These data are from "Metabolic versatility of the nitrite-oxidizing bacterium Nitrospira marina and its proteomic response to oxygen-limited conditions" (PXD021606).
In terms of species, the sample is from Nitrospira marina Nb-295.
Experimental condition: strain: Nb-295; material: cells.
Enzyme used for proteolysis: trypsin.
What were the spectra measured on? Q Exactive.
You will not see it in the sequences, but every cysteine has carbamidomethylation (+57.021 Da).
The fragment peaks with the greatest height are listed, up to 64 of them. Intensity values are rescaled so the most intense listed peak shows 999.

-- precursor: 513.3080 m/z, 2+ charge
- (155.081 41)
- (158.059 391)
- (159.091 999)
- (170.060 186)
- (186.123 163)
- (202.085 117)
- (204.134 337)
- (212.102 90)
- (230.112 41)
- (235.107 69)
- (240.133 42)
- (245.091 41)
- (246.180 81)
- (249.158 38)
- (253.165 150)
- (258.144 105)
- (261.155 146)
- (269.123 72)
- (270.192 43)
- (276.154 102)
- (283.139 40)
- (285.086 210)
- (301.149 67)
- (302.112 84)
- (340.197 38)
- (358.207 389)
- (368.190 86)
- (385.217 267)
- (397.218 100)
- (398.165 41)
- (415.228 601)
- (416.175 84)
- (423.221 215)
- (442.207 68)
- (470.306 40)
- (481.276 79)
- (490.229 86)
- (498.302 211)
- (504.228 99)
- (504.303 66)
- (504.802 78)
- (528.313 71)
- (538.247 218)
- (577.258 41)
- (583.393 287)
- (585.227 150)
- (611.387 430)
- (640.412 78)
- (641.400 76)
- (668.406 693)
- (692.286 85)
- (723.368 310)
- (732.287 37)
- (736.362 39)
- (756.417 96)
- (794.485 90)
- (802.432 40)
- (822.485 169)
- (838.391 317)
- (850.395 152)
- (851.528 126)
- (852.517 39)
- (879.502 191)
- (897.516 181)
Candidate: no peptide assigned
Neutral mass: 1024.601 Da